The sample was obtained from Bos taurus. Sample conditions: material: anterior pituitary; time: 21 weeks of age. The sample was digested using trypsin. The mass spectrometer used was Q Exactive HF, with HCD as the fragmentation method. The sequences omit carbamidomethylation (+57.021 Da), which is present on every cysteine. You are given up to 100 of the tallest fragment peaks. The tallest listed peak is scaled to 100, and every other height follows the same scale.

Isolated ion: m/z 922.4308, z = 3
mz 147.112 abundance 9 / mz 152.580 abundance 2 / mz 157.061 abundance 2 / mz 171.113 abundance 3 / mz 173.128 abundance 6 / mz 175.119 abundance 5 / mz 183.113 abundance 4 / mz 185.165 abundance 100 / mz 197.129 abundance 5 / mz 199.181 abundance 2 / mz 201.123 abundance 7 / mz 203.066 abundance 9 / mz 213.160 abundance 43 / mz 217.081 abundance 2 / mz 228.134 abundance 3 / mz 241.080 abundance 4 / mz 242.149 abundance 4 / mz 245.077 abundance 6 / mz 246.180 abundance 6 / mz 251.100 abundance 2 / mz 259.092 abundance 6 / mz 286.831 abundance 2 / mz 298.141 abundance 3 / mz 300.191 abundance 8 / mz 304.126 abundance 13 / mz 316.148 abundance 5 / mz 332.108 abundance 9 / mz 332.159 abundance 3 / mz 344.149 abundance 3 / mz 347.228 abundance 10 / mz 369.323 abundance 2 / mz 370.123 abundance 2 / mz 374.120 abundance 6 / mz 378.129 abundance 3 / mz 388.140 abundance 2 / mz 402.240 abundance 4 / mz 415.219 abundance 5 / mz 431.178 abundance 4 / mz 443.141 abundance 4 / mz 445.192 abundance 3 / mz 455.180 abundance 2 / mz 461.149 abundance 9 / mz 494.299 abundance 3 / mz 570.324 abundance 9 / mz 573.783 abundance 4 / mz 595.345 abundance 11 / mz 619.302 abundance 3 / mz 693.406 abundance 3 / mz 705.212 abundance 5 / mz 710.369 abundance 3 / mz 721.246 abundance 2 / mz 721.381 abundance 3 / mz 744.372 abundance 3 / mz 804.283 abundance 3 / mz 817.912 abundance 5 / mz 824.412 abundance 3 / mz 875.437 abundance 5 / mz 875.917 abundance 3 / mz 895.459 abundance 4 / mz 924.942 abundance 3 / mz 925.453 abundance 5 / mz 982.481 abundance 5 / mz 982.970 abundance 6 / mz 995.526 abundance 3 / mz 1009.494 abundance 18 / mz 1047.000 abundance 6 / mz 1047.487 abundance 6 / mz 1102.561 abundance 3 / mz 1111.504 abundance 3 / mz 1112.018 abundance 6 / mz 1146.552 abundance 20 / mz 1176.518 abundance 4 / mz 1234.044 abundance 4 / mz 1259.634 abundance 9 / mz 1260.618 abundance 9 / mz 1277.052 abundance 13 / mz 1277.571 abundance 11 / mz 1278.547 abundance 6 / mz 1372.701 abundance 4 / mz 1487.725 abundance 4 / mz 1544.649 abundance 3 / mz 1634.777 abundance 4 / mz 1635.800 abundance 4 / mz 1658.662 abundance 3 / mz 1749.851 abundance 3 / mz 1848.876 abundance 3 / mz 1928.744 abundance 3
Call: VLSDEEEDVDFDIIHNANDTFTVK, 0.99
Modifications: none | Precursor mass error: -0.4 ppm | Matched intensity: 69% | Bond coverage: 22 of 23 | Protein match: Filamin B (FLNB, E1BKX7) | Order not fixed by the main ion series: V1-L2
Fragment assignments: y1 = 147.112, internal LS-CO = 173.128, internal LS-H2O = 183.113, a2 = 185.165, internal LS = 201.123, internal SD = 203.066, b2 = 213.160, internal DT = 217.081, internal EE-H2O = 241.080, internal DE = 245.077, y2 = 246.180, internal EE = 259.092, internal LSD-H2O = 298.141, b3 = 300.191, internal LSD = 316.148, internal SDE = 332.108, y3 = 347.228, internal DEE = 374.120, internal DFD = 378.129, b4 = 415.219, internal LSDE = 445.192, internal SDEE = 461.149, y4 = 494.299, y10++ = 573.783, y5 = 595.345, y6 = 710.369, y13++ = 744.372, y14++ = 817.912, y7 = 824.412, y15++ = 875.437, y8 = 895.459, y16++ = 924.942, y17++ = 982.481, y9 = 1009.494, y18++ = 1047.000, y19++ = 1111.504, y10 = 1146.552, y11 = 1259.634, y22++ = 1277.052, b11 = 1278.547, y12 = 1372.701, y13 = 1487.725, y15 = 1749.851, y16 = 1848.876